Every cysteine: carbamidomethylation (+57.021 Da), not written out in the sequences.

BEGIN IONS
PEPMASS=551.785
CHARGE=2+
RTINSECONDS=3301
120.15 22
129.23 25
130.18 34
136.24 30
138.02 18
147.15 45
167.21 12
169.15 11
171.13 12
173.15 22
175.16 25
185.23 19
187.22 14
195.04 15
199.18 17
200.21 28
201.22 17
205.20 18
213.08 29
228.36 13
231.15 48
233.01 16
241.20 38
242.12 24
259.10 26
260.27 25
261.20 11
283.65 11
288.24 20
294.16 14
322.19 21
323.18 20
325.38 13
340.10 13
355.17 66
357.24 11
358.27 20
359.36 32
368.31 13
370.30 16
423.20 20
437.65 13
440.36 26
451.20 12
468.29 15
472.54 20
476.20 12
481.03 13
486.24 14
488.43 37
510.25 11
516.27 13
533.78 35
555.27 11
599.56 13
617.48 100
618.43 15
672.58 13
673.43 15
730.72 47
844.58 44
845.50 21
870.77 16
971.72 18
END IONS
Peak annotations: 147.15 -> y1, 260.27 -> y2, 359.36 -> y3, 488.43 -> y4, 617.48 -> y5, 730.72 -> y6, 844.58 -> y7, 259.10 -> b2, 486.24 -> b4, 129.23 -> y1-18, 130.18 -> y1-17, 241.20 -> b2-18, 355.17 -> b3-18, 468.29 -> b4-18, 231.15 -> a2, 618.43 -> y5 13C, 845.50 -> y7 13C
Possible identities:
- EENIEEVIK, 99%
Mods: none | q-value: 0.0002 | Source protein: DUF697 domain-containing protein (DR_2057, Q9RSR7) | Species: Deinococcus radiodurans | Precursor neutral mass: 1101.555 Da

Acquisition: Proteolysis was carried out with trypsin. Tandem mass spectra were obtained by HCD. Fragment tolerance: 0.5 m/z.